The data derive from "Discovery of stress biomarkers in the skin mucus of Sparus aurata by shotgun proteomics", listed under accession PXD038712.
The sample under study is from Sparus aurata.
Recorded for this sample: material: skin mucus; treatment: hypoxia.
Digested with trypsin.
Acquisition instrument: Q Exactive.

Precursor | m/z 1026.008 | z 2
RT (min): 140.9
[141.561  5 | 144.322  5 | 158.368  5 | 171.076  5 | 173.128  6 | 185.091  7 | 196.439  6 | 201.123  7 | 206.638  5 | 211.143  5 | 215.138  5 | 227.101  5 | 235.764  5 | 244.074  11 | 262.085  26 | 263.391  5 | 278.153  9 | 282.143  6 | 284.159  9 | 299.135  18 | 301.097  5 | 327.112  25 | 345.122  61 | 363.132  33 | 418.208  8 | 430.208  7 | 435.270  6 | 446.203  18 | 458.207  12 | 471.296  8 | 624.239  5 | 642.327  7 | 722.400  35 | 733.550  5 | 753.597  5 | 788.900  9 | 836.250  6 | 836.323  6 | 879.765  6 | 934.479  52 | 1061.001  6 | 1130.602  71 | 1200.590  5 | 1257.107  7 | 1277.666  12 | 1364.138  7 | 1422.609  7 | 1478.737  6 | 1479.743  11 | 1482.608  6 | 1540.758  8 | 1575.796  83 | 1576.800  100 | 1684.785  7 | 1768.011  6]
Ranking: {"C(+57.02)TTLPSNFPVPDGMVFLR": "high"}
Intensity explained: 71%
Order not fixed by the main ion series: C1-T2, S6-N7, P9-V10, P11-D12, G13-V15, F16-R18
Assigned peaks: 185.091 [int(PS)] | 211.143 [int(LP)] | 215.138 [int(TL)] | 244.074 [b2-H2O+] | 262.085 [b2+] | 299.135 [int(PSN)] | 345.122 [b3-H2O+] | 363.132 [b3+] | 435.270 [y3+] | 446.203 [int(PSNF)] | 458.207 [b4-H2O+] | 642.327 [int(PSNFPV)] | 722.400 [y6+] | 934.479 [y8+] | 1130.602 [y10+] | 1277.666 [y11+] | 1478.737 [y13+] | 1479.743 [y13+ isotope] | 1575.796 [y14+] | 1576.800 [y14+ isotope]